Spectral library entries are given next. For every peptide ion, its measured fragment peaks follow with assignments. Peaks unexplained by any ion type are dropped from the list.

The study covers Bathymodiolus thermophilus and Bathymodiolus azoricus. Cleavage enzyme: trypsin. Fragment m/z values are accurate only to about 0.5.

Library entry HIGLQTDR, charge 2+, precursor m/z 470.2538
{175.1, 5} = y1,
{223.2, 35} = a2,
{251.2, 43} = b2,
{308.2, 2} = b3,
{461.0, 37} = precursor-H2O++,
{689.4, 100} = y6,
{690.4, 31} = y6 iso1,
{765.5, 9} = b7,
{802.5, 11} = y7
Probability: 0.99

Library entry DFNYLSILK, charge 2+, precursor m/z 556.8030
{235.2, 58} = a2,
{242.2, 5} = y2-H2O,
{260.4, 15} = y2,
{263.1, 30} = b2,
{359.3, 7} = b3-H2O,
{377.2, 16} = b3,
{460.4, 45} = y4,
{461.5, 15} = y4 iso1,
{499.5, 20} = y8++,
{512.3, 18} = a4,
{540.3, 29} = b4,
{541.2, 6} = b4 iso1,
{548.0, 75} = precursor-H2O++,
{573.4, 80} = y5,
{574.4, 27} = y5 iso1,
{653.3, 19} = b5,
{736.5, 53} = y6,
{737.6, 23} = y6 iso1,
{836.5, 6} = b7-NH3,
{850.6, 100} = y7,
{851.6, 42} = y7 iso1,
{853.5, 13} = b7,
{949.6, 16} = b8-NH3,
{950.6, 5} = b8-NH3 iso1,
{966.5, 13} = b8
Probability: 0.99

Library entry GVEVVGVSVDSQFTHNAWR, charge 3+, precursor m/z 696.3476
{286.3, 3} = b3,
{385.3, 8} = b4,
{484.4, 11} = b5,
{485.3, 3} = b5 iso1,
{631.4, 4} = y10++,
{640.5, 6} = b7,
{641.5, 3} = b7 iso1,
{681.1, 11} = y11++,
{683.6, 2} = y5,
{724.6, 34} = y12++,
{727.5, 4} = b8,
{774.2, 16} = y13++,
{802.6, 100} = y14++,
{852.2, 46} = y15++,
{901.8, 25} = y16++,
{966.3, 24} = y17++
Probability: 0.99

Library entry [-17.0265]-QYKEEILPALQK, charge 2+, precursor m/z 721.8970
{514.2, 17} = b4-H2O,
{532.2, 16} = b4,
{556.3, 100} = y5,
{557.3, 23} = y5 iso1,
{643.2, 11} = b5-H2O,
{651.4, 7} = y6-H2O,
{661.4, 15} = b5,
{669.4, 66} = y6,
{670.4, 20} = y6 iso1,
{712.6, 52} = precursor-H2O++,
{756.4, 8} = b6-H2O,
{774.4, 23} = b6,
{775.3, 10} = b6 iso1,
{782.5, 31} = y7,
{783.5, 10} = y7 iso1,
{859.4, 11} = a7,
{869.4, 15} = b7-H2O,
{887.4, 42} = b7,
{888.4, 14} = b7 iso1,
{911.5, 40} = y8,
{912.5, 17} = y8 iso1,
{1040.5, 30} = y9,
{1041.6, 13} = y9 iso1,
{1055.5, 8} = b9,
{1168.5, 19} = b10 or y10,
{1296.6, 10} = b11
Probability: 0.99